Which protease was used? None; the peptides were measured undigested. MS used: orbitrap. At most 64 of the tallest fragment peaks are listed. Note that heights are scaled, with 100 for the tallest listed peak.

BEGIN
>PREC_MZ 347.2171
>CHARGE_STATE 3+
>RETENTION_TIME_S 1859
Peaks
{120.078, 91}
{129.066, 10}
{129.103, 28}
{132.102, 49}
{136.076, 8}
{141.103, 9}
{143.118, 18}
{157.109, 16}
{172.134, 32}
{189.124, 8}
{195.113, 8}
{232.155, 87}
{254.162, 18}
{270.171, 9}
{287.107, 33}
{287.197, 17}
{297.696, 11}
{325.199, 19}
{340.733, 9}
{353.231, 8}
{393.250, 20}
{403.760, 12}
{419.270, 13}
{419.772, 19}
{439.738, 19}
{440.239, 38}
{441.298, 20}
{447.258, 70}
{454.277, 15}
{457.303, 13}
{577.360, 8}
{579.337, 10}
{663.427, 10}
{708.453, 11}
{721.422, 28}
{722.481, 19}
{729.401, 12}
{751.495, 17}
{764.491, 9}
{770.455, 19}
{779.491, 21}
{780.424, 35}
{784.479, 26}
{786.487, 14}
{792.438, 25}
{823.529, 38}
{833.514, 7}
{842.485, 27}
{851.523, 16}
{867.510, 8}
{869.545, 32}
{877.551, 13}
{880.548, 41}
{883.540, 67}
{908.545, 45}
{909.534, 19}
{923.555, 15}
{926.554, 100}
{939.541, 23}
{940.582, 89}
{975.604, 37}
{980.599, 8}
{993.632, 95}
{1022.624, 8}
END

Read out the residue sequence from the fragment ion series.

The neutral mass of the precursor (m/z 347.2171, 3+) is 1038.629 Da.

y ions: C-terminus first, starting mass water plus a proton (19.018):
y1 132.102: +113.084 = L/I
y2 189.124: +57.022 = G
y? 786.487: +597.363 = a stretch of undetermined residues
y? 883.540: +97.053 = P
MH+ exceeds the last y ion by 156.10, corresponding to R

From the N-terminus, the b series, with one proton (1.007) as its origin:
b2 254.162: +253.155 = a mass that would fit P + R
b3 325.199: +71.037 = A
b? 722.481: +397.282 = a stretch of undetermined residues
b? 851.523: +129.042 = E
b? 908.545: +57.022 = G
From: last b ion; to: whole peptide (MH+ - H2O); difference: 113.08 = L/I

Partial sequence: RPA<397.282>EGL. Mass does not tell L from I, so L stands for either.

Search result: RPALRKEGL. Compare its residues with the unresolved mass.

- LRK: calculated 397.280, observed 397.282
Peptide mass: 1038.630 Da (calculated).

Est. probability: 0.99
What each peak is:
132.10: y1
189.12: y2
254.16: b2
297.70: b5^2+
325.20: b3
353.23: b6-NH3^2+
577.36: b5-NH3
722.48: b6
786.49: y7
823.53: a7
833.51: b7-H2O
851.52: b7
880.55: a8
883.54: y8
908.55: b8